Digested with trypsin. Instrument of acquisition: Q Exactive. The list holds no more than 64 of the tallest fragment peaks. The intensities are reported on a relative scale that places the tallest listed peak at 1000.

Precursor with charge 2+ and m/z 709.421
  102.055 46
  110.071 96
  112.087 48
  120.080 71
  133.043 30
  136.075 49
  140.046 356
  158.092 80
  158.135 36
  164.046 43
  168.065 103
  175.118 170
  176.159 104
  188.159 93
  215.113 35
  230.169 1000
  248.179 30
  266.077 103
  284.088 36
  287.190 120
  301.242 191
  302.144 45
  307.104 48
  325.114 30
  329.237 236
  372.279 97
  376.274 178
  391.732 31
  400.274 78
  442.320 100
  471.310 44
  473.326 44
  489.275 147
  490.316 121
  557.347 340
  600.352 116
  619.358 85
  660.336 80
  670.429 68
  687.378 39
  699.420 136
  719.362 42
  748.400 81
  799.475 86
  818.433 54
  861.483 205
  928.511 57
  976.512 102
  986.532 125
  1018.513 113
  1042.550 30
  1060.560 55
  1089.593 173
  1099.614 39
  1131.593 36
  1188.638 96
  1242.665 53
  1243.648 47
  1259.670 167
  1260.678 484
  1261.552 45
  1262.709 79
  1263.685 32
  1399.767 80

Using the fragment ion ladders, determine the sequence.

The precursor has m/z 709.421 and charge 2+, which gives a neutral mass of 1416.827 Da.

y ladder (C-terminus first), start = water + proton (19.018):
y1 376.274: +357.256 = K(+229.16)
y2 490.316: +114.042 = N
y3 619.358: +129.042 = E
y4 748.400: +129.042 = E
y5 861.483: +113.083 = L/I
y6 976.512: +115.029 = D
y7 1089.593: +113.081 = L/I
Difference between MH+ and the last y ion: 328.24 = V with the terminal +229.16

b series from the N-terminal end, starting value H+ (1.007):
b1 329.237: +328.230 = V with the terminal +229.16
b2 442.320: +113.083 = L/I
b3 557.347: +115.027 = D
b4 670.429: +113.082 = L/I
b5 799.475: +129.046 = E
b6 928.511: +129.036 = E
b7 1042.550: +114.039 = N
The whole peptide (MH+ - H2O) lies 357.27 above the last b ion, matching K(+229.16)

The matched peptide is [TMT6plex]-VLDIEENK[TMT6plex], calculated mass 1416.823 Da. The steps do not tell L from I, so the letters chosen there are not shown by the ladders.

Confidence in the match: 99%
Matched peaks: imm E 102.055 | tag ion 230.169 | a1 301.242 | b1 329.237 | y1 376.274 | b2 442.320 | y2 490.316 | b3 557.347 | y3 619.358 | b4 670.429 | y4 748.400 | b5 799.475 | y5 861.483 | b6 928.511 | y6 976.512 | b7 1042.550 | y7 1089.593